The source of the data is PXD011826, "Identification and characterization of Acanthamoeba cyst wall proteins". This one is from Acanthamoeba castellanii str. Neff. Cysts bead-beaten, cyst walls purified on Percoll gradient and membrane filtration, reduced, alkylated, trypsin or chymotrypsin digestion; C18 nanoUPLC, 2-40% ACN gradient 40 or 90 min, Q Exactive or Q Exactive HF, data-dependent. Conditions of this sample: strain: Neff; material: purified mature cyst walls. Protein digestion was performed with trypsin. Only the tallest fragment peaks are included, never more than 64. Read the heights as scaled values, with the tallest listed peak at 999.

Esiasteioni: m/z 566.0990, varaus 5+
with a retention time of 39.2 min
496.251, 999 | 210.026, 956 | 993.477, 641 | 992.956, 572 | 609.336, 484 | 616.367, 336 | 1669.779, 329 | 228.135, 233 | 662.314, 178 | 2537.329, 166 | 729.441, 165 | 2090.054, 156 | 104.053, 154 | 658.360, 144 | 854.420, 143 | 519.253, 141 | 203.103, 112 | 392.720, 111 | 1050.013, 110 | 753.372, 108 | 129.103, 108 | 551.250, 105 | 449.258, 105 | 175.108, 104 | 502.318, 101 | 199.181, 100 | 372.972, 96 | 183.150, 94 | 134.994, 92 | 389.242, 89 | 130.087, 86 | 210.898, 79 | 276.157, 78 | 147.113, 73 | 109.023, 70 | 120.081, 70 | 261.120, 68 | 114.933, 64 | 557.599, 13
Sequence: RKEPSDVLNEYSHNISDLLNLLEK
Conf.: 90%
Formula: C123H200N34O42
Precursor mass error: +0.9 ppm
Taxon: Acanthamoeba castellanii
Observed mass: 2825.459 Da
Order taken from the database: R1-H13, I15-D17
Assigned peaks:
- y1-H2O+, 129.103
- y1-NH3+, 130.087
- y1+, 147.113
- y2+, 276.157
- y3+, 389.242
- y4+, 502.318
- b13+++, 519.253
- y5+, 616.367
- b17+++, 662.314
- y6+, 729.441
- b17++, 992.956
- b14+, 1669.779